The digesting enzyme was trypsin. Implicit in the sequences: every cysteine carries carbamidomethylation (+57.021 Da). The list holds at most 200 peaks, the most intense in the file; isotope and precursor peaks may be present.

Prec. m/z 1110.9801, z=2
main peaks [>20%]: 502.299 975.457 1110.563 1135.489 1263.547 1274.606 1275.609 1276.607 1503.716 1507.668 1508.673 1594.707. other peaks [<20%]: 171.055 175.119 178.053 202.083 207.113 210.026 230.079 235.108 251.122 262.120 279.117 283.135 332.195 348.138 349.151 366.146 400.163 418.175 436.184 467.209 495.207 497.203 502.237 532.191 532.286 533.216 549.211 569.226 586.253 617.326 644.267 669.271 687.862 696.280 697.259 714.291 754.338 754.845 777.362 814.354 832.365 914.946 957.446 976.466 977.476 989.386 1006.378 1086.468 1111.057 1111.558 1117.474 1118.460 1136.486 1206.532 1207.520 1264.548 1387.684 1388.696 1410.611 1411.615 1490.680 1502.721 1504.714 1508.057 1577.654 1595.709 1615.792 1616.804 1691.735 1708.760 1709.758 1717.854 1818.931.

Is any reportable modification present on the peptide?
Negative.

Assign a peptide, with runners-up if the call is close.
MFSFNSPFGACPTCDGLGQK
Estimated confidence: high, 99%

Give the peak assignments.
- 1507.668: y14
- 975.457: y9
- 1263.547: y12
- 1135.489: y10
- 1508.673: y14 isotope
- 1594.707: y15
- 502.299: y5
- 251.122: a2
- 332.195: y3
- 754.338: y14^2+
- 976.466: y9 isotope
- 1206.532: y11
- 279.117: b2
- 366.146: b3
- 1410.611: y13
- 348.138: b3-H2O
- 1708.760: y16
- 1136.486: y10 isotope
- 1595.709: y15 isotope
- 349.151: int SFN
- 1264.548: y12 isotope
- 202.083: int NS
- 617.326: y6
- 235.108: int FS
- 533.216: int PFGAC
- 777.362: y7
- 1118.460: y10-NH3
- 1411.615: y13 isotope
- 696.280: b6-H2O
- 714.291: b6
- 1709.758: y16 isotope
- 1117.474: y10-H2O
- 957.446: y9-H2O
- 207.113: int FS-CO
- 697.259: b6-NH3
- 495.207: b4-H2O
- 1086.468: b10
- 436.184: int SFNS
- 754.845: y14^2+ isotope
- 262.120: int FN
- 1691.735: y16-NH3
- 644.267: int PTCDGL
- 1577.654: y15-NH3
Likely also present: ATDNTTIDIPEAMVNTELDR/2 at m/z 1110.03, with y1 175.119, b8 832.365, y8 977.476, y11 1274.606, y12 1387.684, y13 1502.721, y14 1615.792